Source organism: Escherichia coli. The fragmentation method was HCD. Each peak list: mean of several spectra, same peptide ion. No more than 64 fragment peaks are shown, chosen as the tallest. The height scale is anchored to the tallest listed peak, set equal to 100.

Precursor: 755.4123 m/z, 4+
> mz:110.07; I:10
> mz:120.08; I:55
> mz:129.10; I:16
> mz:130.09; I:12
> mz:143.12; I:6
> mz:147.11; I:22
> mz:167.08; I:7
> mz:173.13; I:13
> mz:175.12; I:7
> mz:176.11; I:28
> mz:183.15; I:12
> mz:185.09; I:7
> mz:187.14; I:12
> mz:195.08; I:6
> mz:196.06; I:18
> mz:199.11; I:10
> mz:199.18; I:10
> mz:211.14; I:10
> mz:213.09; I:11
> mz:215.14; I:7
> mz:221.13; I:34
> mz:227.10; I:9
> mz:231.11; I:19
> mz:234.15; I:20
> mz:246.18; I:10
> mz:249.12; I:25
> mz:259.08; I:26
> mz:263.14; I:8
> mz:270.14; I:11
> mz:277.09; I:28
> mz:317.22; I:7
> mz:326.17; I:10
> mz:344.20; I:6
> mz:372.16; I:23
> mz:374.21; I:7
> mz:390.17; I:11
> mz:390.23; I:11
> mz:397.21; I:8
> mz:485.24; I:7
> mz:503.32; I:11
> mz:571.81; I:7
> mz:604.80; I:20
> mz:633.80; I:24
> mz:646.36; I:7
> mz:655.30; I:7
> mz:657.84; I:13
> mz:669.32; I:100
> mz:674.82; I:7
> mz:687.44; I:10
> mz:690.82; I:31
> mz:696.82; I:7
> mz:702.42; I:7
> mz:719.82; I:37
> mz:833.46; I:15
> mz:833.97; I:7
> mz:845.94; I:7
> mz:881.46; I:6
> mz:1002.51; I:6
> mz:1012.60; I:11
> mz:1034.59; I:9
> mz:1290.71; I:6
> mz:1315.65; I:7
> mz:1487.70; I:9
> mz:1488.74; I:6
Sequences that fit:
1. FTISSIGGLGTTHFAPIVNAPEVAILGVSK with a sodium ion in place of a proton (+21.982 Da); the site is not settled (prob. 60%)
Matched peaks:
  110.07 immonium H
  120.08 immonium F
  129.10 y1-H2O
  130.09 y1-NH3
  147.11 y1
  221.13 a2
  231.11 b2-H2O
  234.15 y2
  249.12 b2
  344.20 b3-H2O
  390.23 y4
  503.32 y5
  687.44 y7